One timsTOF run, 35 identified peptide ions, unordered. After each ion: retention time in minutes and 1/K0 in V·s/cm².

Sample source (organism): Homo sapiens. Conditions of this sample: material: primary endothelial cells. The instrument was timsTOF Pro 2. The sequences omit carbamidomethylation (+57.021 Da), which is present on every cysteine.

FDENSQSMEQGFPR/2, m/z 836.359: 22.9 min, 1/K0 1.036
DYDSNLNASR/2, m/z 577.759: 9.9 min, 1/K0 0.885
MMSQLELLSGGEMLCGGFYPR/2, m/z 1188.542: 59.6 min, 1/K0 1.280
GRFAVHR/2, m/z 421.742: 6.5 min, 1/K0 0.780
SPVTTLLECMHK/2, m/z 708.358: 38.7 min, 1/K0 1.014
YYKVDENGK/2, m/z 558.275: 7.2 min, 1/K0 0.901
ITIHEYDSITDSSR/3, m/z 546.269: 20.8 min, 1/K0 0.805
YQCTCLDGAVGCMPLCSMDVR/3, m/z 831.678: 45.7 min, 1/K0 1.015
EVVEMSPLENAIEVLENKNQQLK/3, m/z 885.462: 59.4 min, 1/K0 1.066
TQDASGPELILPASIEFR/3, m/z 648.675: 55.3 min, 1/K0 0.956
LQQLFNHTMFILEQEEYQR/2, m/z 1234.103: 51.8 min, 1/K0 1.309
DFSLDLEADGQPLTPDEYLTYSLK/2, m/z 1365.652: 60.2 min, 1/K0 1.352
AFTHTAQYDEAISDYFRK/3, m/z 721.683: 33.4 min, 1/K0 0.961
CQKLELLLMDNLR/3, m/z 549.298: 48.9 min, 1/K0 0.833
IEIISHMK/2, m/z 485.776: 17.7 min, 1/K0 0.844
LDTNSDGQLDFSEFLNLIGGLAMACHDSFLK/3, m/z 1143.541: 64.1 min, 1/K0 1.105
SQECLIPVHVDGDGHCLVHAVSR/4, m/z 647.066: 32.4 min, 1/K0 0.917
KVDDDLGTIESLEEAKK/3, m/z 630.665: 28.4 min, 1/K0 0.931
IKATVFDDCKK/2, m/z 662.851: 11.2 min, 1/K0 0.982
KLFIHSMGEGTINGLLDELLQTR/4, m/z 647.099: 60.8 min, 1/K0 0.949
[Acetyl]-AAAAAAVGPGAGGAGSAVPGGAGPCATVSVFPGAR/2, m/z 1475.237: 49.8 min, 1/K0 1.503
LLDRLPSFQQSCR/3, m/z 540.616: 30.9 min, 1/K0 0.768
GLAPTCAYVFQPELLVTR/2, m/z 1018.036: 56.8 min, 1/K0 1.176
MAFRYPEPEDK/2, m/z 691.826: 20.6 min, 1/K0 0.962
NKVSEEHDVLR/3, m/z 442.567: 7.9 min, 1/K0 0.772
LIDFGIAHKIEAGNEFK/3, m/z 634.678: 41.0 min, 1/K0 0.924
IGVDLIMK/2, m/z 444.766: 37.3 min, 1/K0 0.788
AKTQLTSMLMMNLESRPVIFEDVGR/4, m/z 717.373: 56.8 min, 1/K0 0.946
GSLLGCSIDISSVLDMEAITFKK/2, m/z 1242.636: 61.1 min, 1/K0 1.418
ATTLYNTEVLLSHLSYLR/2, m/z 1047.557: 57.9 min, 1/K0 1.273
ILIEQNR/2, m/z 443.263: 13.5 min, 1/K0 0.774
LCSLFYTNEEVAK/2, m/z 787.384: 34.0 min, 1/K0 1.053
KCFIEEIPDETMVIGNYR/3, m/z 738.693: 48.4 min, 1/K0 1.002
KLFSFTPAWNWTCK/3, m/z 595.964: 52.2 min, 1/K0 0.834
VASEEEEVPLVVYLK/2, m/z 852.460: 51.3 min, 1/K0 1.105